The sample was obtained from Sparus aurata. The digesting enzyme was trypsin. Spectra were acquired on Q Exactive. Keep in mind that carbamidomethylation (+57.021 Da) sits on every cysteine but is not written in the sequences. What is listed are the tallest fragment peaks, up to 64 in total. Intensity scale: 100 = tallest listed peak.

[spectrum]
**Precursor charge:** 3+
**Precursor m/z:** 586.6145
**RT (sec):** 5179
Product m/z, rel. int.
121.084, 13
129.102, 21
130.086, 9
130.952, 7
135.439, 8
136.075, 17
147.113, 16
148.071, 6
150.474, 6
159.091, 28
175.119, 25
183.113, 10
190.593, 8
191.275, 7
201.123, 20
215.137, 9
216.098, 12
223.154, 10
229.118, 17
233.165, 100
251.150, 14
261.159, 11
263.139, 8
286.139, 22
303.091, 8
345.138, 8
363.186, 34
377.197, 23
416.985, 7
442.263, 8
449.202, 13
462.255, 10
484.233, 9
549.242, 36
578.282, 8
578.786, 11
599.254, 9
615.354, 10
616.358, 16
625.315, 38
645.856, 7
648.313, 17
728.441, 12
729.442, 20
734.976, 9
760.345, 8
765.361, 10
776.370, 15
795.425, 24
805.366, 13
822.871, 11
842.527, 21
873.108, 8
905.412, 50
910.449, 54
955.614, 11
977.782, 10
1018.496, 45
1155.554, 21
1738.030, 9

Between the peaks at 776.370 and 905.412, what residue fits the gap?
A gap of 129.042 fits glutamate (E), residue mass 129.043.

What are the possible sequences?
* IDSTWHLEQVGDAMR, 99%

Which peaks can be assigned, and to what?
- y8, 905.412
- y9, 1018.496
- y5, 549.242
- immonium W, 159.091
- y1, 175.119
- y3, 377.197
- y10, 1155.554
- a2, 201.123
- y6, 648.313
- b2, 229.118
- y7, 776.370
- y14++, 822.871
- y10++ isotope, 578.786
- y13++, 765.361
- y10++, 578.282

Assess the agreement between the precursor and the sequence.
By calculation the m/z is 586.6140, which means an error of +0.8 ppm.